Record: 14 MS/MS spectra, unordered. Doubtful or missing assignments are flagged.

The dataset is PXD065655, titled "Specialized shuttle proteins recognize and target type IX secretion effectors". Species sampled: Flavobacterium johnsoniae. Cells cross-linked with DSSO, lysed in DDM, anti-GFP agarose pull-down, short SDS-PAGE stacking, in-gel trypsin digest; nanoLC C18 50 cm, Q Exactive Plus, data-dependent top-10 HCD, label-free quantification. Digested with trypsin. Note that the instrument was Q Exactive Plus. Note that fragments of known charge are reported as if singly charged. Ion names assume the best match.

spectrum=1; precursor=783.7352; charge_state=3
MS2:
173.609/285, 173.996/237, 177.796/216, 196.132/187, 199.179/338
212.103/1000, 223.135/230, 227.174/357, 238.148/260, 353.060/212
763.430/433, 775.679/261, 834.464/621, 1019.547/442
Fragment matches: 763.430 = y(7) | 834.464 = y(8) | 1019.547 = y(10)
Best hit: SDPNIGKNPM[+15.9949]FLNAAGVFDVVK, probability 60%
Neutral mass: 2348.184 Da

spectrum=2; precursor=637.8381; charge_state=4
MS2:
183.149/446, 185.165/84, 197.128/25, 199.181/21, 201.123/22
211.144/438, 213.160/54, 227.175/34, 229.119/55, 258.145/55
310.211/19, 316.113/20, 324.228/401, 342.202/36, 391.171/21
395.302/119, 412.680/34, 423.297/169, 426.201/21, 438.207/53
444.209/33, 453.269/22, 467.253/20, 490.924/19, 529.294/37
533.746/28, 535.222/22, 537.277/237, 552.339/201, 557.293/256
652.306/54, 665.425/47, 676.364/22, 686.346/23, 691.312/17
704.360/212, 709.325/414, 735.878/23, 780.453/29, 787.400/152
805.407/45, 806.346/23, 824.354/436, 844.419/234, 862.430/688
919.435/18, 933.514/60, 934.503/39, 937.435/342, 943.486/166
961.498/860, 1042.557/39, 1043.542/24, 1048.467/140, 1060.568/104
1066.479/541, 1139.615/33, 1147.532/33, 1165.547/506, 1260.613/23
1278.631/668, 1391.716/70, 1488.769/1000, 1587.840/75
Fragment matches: -
Best hit: not identified
Neutral mass: 2547.323 Da

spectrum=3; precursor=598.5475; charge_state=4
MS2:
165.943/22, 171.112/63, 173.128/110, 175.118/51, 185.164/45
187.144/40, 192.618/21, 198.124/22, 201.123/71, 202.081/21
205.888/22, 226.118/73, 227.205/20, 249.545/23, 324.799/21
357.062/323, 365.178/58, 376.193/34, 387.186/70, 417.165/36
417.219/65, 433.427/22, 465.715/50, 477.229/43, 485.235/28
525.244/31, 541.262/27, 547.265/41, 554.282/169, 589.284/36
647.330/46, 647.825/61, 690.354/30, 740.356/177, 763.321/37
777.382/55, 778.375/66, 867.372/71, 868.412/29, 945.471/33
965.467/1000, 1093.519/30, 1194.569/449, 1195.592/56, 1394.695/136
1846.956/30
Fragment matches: 173.128 = internal TV-CO | 175.118 = y(1) | 198.124 = internal PQ-CO | 201.123 = internal TV | 202.081 = a(2) | 226.118 = internal PQ | 365.178 = y(9)+++ | 417.219 = y(3) | 547.265 = y(9)++ | 554.282 = y(4) | 647.330 = y(11)++ | 740.356 = y(5) | 867.372 = b(7)-NH3 | 868.412 = y(6) | 965.467 = y(7) | 1093.519 = y(9) | 1194.569 = y(10) | 1394.695 = y(12)
Best hit: NDKHNFQLTVTGAPQWHNQR, probability 99%
Precursor error: -0.8 ppm
Backbone bonds with an ion: 10 of 19
From protein: TonB-dependent Receptor Plug Domain (SAMN05444388_10978, A0A1M5S0F2)
Location: 305-324
Neutral mass: 2390.161 Da

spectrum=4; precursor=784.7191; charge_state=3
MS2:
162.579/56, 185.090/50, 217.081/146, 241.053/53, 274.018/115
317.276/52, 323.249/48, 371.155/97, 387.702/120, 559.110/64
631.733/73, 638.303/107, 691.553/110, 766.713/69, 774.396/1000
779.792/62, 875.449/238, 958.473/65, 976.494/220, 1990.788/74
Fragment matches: 217.081 = b(2) | 371.155 = b(4)-H2O | 387.702 = y(8)++ | 638.303 = b(13)++ | 774.396 = y(8) | 875.449 = y(9) | 958.473 = y(10)-H2O | 976.494 = y(10)
Best hit: TDATAKPASTTETTTTPAETAASK, probability 60%
Neutral mass: 2351.135 Da

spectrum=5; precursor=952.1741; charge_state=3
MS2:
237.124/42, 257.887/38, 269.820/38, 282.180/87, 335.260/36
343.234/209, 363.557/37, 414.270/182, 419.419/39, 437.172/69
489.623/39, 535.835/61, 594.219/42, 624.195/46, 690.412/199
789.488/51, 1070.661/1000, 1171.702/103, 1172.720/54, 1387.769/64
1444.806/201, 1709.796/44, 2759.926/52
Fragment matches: 282.180 = internal PAL | 343.234 = y(3) | 414.270 = y(4) | 535.835 = y(10)++ | 690.412 = y(6) | 789.488 = y(7) | 1070.661 = y(10) | 1171.702 = y(11) | 1387.769 = y(13) | 1444.806 = y(14)
Best hit: LANTTSSGISTITYGDTTPALVYIAPVK, probability 90%
Precursor error: -0.2 ppm
Backbone bonds with an ion: 8 of 27
From protein: Hypothetical lipoprotein (Fjoh_0405, A5FMX3)
Location: 164-191
Neutral mass: 2853.500 Da

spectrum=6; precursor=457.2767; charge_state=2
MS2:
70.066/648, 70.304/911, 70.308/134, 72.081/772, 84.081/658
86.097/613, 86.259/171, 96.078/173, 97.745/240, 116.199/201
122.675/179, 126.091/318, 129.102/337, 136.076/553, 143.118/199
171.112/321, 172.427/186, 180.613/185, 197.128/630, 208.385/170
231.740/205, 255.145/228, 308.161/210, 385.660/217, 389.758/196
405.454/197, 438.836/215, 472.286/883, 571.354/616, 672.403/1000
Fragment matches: -
Best hit: unassigned
Neutral mass: 912.539 Da

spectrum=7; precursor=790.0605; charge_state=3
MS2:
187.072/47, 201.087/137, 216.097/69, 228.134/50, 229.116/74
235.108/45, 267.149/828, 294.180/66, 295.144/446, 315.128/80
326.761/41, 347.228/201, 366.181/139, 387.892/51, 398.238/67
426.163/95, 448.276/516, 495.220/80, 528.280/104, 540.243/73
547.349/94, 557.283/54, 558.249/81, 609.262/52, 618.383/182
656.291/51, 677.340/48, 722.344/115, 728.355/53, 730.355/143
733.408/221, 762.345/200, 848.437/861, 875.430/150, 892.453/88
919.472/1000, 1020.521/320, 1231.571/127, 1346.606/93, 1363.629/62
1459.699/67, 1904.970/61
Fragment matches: 187.072 = internal AD | 201.087 = internal AE | 216.097 = internal NT | 228.134 = internal NL | 229.116 = internal LD | 267.149 = a(2) | 295.144 = b(2) | 315.128 = internal AEN | 347.228 = y(3) | 366.181 = b(3) | 398.238 = internal NLGI | 448.276 = y(4) | 495.220 = b(4) | 547.349 = y(5) | 609.262 = b(5) | 618.383 = y(6) | 722.344 = b(6) | 730.355 = y(14)-NH3++ | 733.408 = y(7) | 762.345 = b(7)-NH3 | 848.437 = y(8) | 875.430 = b(8)-NH3 | 892.453 = b(8) | 919.472 = y(9) | 1020.521 = y(10) | 1231.571 = y(12)-NH3 | 1346.606 = y(13)-NH3 | 1363.629 = y(13) | 1459.699 = y(14)-NH3
Best hit: FFAENLGILDNNTADDAVTTVK, probability 99%
Precursor error: +0.1 ppm
Backbone bonds with an ion: 15 of 21
From protein: Outer membrane receptor proteins, mostly Fe transport (SAMN05444388_101690, A0A1M5H4G5)
Location: 594-615
Neutral mass: 2367.160 Da

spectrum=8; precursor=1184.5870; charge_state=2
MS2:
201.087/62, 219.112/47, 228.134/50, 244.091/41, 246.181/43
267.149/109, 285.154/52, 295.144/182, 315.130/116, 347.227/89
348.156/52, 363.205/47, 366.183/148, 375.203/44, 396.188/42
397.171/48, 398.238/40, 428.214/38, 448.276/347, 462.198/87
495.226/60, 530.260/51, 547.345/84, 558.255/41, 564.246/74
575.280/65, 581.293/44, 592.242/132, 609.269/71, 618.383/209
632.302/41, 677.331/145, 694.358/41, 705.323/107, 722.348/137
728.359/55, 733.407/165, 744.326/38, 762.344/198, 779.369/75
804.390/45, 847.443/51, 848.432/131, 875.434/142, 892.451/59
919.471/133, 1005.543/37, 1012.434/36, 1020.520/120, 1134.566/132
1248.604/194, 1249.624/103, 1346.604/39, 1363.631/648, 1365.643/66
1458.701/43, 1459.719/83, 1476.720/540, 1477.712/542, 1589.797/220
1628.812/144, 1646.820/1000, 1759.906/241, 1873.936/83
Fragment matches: 201.087 = internal AE | 219.112 = internal FA | 228.134 = internal NL | 244.091 = internal EN | 246.181 = y(2) | 267.149 = a(2) | 285.154 = internal NLG | 295.144 = b(2) | 315.130 = internal AEN | 347.227 = y(3) | 348.156 = internal FAE | 366.183 = b(3) | 398.238 = internal NLGI | 428.214 = internal AENL | 448.276 = y(4) | 462.198 = internal FAEN | 495.226 = b(4) | 547.345 = y(5) | 592.242 = b(5)-NH3 | 609.269 = b(5) | 618.383 = y(6) | 694.358 = a(6) | 705.323 = b(6)-NH3 | 722.348 = b(6) | 733.407 = y(7) | 762.344 = b(7)-NH3 | 779.369 = b(7) | 848.432 = y(8) | 875.434 = b(8)-NH3 | 892.451 = b(8) | 919.471 = y(9) | 1005.543 = b(9) | 1020.520 = y(10) | 1134.566 = y(11) | 1248.604 = y(12) | 1346.604 = y(13)-NH3 | 1363.631 = y(13) | 1458.701 = y(14)-H2O | 1476.720 = y(14) | 1477.712 = y(14) isotope | 1589.797 = y(15) | 1628.812 = y(16)-H2O | 1646.820 = y(16) | 1759.906 = y(17) | 1873.936 = y(18)
Best hit: FFAENLGILDNNTADDAVTTVK, probability 99%
Precursor error: +0.0 ppm
Backbone bonds with an ion: 19 of 21
From protein: Outer membrane receptor proteins, mostly Fe transport (SAMN05444388_101690, A0A1M5H4G5)
Location: 594-615
Neutral mass: 2367.159 Da

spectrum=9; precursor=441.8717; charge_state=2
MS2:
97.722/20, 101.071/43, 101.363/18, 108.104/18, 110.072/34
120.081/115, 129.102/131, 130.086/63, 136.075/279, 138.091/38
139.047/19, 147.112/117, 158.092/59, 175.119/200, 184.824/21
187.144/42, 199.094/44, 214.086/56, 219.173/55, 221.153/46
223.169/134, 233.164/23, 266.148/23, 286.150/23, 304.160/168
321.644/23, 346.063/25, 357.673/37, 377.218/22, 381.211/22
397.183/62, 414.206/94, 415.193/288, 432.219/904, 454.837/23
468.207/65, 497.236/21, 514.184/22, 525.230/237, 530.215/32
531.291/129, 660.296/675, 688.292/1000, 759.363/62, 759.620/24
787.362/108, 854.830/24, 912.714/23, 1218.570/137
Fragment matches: -
Best hit: not identified
Neutral mass: 881.729 Da

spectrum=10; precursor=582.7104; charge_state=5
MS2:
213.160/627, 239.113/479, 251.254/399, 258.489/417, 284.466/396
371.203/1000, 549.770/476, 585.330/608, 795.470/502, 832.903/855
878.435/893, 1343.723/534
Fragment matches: 213.160 = b(2) | 371.203 = y(3) | 585.330 = y(5) | 795.470 = y(7) | 832.903 = b(14)++
Best hit: LVESM[+15.9949]KDVVSHEFFHIVTPLTIHSK, probability 60%
Neutral mass: 2908.516 Da

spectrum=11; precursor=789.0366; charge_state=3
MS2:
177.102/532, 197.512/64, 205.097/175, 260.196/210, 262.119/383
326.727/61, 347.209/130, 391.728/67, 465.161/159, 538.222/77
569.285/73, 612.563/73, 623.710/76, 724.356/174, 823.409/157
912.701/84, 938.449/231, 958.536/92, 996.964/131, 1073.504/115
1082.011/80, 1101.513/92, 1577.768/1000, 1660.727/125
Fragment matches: 177.102 = a(2) | 205.097 = b(2) | 260.196 = y(2) | 262.119 = b(3) | 465.161 = internal YADD | 724.356 = y(6) | 823.409 = y(7) | 938.449 = y(8) | 1101.513 = y(9) | 1660.727 = y(15)
Best hit: GFGLSDKPGGAYNYDVYADDIK, probability 90%
Precursor error: -1.3 ppm
Backbone bonds with an ion: 8 of 21
From protein: Alpha/beta hydrolase fold protein (Fjoh_3736, A5FDH2)
Location: 93-114
Neutral mass: 2364.088 Da

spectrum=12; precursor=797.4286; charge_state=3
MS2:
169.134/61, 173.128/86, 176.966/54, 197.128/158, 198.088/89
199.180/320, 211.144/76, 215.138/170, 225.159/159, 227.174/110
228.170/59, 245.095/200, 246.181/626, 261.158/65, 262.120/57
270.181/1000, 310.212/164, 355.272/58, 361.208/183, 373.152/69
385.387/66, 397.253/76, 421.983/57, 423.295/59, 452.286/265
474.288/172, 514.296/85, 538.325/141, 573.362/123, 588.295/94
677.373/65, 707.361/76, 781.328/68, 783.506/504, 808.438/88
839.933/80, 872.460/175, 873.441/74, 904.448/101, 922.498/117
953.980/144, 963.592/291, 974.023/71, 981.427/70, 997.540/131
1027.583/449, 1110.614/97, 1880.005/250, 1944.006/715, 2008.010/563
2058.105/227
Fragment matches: 197.128 = internal IT-H2O | 199.180 = internal II-CO | 211.144 = internal PI | 215.138 = internal IT | 227.174 = internal II | 228.170 = y(2)-H2O | 245.095 = internal M[+15.9949]P | 246.181 = y(2) | 262.120 = internal NF | 270.181 = b(3) | 310.212 = internal PIV | 361.208 = y(3) | 423.295 = internal PIVL | 474.288 = y(4) | 514.296 = y(9)++ | 538.325 = internal PIVLD | 573.362 = y(5) | 783.506 = y(7) | 839.933 = y(14)++ | 904.448 = y(15)++ | 953.980 = y(16)++ | 963.592 = y(9)-CH4SO | 1027.583 = y(9) | 1110.614 = y(10)-CH4SO | 1944.006 = y(17)-CH4SO | 2008.010 = y(17)
Best hit: GVIITVENFDKM[+15.9949]PM[+15.9949]PIVLDVK, probability 99%
Precursor error: +0.1 ppm
Backbone bonds with an ion: 11 of 20
Neutral mass: 2389.264 Da

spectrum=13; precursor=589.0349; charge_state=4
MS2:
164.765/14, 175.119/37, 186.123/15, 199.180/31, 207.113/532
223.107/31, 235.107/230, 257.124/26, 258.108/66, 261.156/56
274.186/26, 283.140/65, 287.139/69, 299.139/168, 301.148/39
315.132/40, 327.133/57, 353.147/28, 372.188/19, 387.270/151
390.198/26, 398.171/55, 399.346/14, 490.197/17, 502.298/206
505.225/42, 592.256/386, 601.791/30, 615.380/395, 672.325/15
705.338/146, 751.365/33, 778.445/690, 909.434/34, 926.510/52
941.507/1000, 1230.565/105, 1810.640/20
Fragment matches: 261.156 = y(2) | 283.140 = b(3)-H2O | 301.148 = b(3) | 372.188 = y(3)-H2O | 390.198 = y(3) | 505.225 = y(4) | 592.256 = y(5) | 672.325 = b(12)++ | 705.338 = y(6) | 751.365 = b(14)++ | 909.434 = y(8) | 1230.565 = b(11)
Best hit: DGKPSEKPEDFLTGFISDENK, probability 99%
Precursor error: -0.7 ppm
Backbone bonds with an ion: 10 of 20
From protein: Glucose/sorbosone dehydrogenase-like protein (Fjoh_0422, A5FMV9)
Location: 369-389
Neutral mass: 2352.110 Da

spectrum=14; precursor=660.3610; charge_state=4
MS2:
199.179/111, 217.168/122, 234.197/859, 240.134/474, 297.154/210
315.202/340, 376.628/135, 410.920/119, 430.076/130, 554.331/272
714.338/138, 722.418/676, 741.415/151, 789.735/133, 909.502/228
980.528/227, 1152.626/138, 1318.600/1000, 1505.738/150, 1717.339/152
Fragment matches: 199.179 = a(2) | 240.134 = internal APA | 297.154 = internal PAQ | 315.202 = y(3) | 554.331 = y(6) | 722.418 = y(8) | 741.415 = b(7) | 909.502 = b(9) | 1152.626 = b(12)
Best hit: IIEKGEAPAATAPAAPAQQTPAPAAPAK, probability 90%
Precursor error: +0.9 ppm
Backbone bonds with an ion: 6 of 27
From protein: Protein-export membrane protein SecG (SAMN05444388_10151, A0A1M5FQF8)
Location: 85-112
Neutral mass: 2637.415 Da